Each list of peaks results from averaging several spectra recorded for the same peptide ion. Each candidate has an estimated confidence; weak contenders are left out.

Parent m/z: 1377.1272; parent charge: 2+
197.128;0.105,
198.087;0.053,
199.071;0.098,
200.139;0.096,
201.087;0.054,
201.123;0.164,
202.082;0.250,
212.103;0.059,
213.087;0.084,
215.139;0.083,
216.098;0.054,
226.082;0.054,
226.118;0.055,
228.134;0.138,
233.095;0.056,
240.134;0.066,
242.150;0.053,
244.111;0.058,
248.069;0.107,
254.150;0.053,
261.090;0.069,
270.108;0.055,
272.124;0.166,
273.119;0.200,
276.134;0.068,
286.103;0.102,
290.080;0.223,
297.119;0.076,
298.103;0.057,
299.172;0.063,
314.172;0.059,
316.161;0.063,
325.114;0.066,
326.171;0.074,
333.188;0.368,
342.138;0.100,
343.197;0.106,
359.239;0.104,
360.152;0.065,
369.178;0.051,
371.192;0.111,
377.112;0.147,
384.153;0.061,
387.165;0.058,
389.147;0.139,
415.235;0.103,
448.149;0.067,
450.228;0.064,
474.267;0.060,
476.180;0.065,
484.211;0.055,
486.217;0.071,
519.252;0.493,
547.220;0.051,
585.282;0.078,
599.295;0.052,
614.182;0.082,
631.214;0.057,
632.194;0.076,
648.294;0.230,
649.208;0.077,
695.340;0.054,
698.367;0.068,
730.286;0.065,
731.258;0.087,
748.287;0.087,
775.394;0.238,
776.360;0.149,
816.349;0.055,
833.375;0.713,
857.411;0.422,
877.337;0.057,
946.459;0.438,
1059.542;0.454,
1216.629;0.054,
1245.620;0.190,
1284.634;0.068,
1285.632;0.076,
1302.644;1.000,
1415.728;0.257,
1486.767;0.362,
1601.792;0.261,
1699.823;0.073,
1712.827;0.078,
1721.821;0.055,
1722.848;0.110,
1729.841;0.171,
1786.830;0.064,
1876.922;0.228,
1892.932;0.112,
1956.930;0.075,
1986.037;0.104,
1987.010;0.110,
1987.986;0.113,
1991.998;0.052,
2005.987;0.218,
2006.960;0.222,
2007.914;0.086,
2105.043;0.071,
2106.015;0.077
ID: SNASC(+57.02)EVEFQDAIGWLLGQEGEGTR (prob. 0.99)
Modifications: carbamidomethylation on C5
Monoisotopic mass: 2752.2399 Da
Explained intensity: 59%
Explained peaks:
| m/z | ion |
|---|---|
| 1302.644 | y12 |
| 833.375 | y8 |
| 519.252 | y5 |
| 1059.542 | y10 |
| 946.459 | y9 |
| 333.188 | y3 |
| 1486.767 | y14 |
| 1601.792 | y15 |
| 1415.728 | y13 |
| 202.082 | b2 |
| 648.294 | y6 |
| 1876.922 | y17 |
| 290.080 | internal-C(+57.02)E |
| 273.119 | b3 |
| 1245.620 | y11 |
| 1729.841 | y16 |
| 776.360 | y7 |
| 377.112 | internal-SC(+57.02)E |
| 389.147 | internal-C(+57.02)EV |
| 248.069 | internal-SC(+57.02) |
| 342.138 | b4-18 |
| 748.287 | b7 |
| 1712.827 | y16-17 |
| 2106.015 | y19 isotope |
| 1285.632 | y12-18 isotope |
| 632.194 | b6-17 |
| 2105.043 | y19 |
| 276.134 | internal-FQ |
| 1284.634 | y12-18 |
| 448.149 | internal-ASC(+57.02)E |
| 476.180 | internal-SC(+57.02)EV |
| 360.152 | b4 |
| 730.286 | b7-18 |
| 316.161 | y3-17 |
| 299.172 | internal-LGQ |
| 244.111 | internal-GW |
| 631.214 | b6-18 |
| 877.337 | b8 |
| 816.349 | y8-17 |
| 242.150 | internal-AIG |

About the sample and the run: The sample material stems from Escherichia coli. Fragmentation = HCD.